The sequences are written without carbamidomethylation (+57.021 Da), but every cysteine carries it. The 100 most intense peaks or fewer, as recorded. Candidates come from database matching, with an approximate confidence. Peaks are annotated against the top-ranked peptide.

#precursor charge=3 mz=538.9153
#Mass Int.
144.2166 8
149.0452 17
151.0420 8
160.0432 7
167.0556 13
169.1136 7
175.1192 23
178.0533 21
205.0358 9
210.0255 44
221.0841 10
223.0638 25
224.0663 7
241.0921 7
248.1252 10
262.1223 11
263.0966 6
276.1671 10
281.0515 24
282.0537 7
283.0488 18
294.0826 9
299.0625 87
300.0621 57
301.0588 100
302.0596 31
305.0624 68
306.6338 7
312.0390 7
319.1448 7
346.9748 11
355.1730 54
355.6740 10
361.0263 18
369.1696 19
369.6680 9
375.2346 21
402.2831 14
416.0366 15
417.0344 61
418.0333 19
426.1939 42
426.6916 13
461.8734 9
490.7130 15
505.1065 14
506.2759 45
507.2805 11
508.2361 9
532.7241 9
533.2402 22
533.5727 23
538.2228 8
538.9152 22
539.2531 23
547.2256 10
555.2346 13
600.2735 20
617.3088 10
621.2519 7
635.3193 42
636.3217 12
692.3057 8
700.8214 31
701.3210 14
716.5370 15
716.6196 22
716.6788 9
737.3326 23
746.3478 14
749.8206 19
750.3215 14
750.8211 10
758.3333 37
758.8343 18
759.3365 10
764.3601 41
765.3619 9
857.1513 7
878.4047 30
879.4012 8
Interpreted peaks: y4 506.2759 | y5 635.3193 | b7++ 426.1939 | y6 764.3601 | y12++ 758.3333 | y11++ 700.8214 | y7 878.4047 | precursor+++ 13C 539.2531 | b6 737.3326 | precursor-NH3+++ 13C 533.5727 | y1 175.1192 | precursor-NH3+++ 533.2402 | precursor+++ 538.9152 | y3 375.2346 | b5 600.2735 | b6++ 369.1696 | y12-NH3++ 749.8206 | y12++ 13C 758.8343 | b8++ 490.7130 | y12-NH3++ 13C 750.3215 | y11++ 13C 701.3210 | y6-H2O 746.3478 | b7++ 13C 426.6916 | b9++ 555.2346 | y5 13C 636.3217 | y4 13C 507.2805 | y12++ 13C2 759.3365 | y12-NH3++ 13C2 750.8211 | y5-H2O 617.3088 | y2 276.1671 | y6 13C 765.3619 | y8++ 508.2361 | b6++ 13C 369.6680 | y7 13C 879.4012 | y11-NH3++ 692.3057
Peptide candidates: {"VDNRDHNEEMVTR": "99%"}
PTMs: none | Molecular formula: C63H103N23O25S | Theoretical neutral mass: 1613.7216 Da | Precursor mass error: +1.5 ppm | Bond coverage: 10 of 12 | Taxon: Mus musculus | Neutral mass: 1613.724 Da | Cleavage: one end was not made by the enzyme

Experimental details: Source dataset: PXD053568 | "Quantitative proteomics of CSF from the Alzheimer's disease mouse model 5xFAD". The sample was sourced from Mus musculus. Experimental condition: material: cerebrospinal fluid. Proteins were digested with trypsin. The fragmentation method was HCD, and the measurements were made on Q Exactive HF.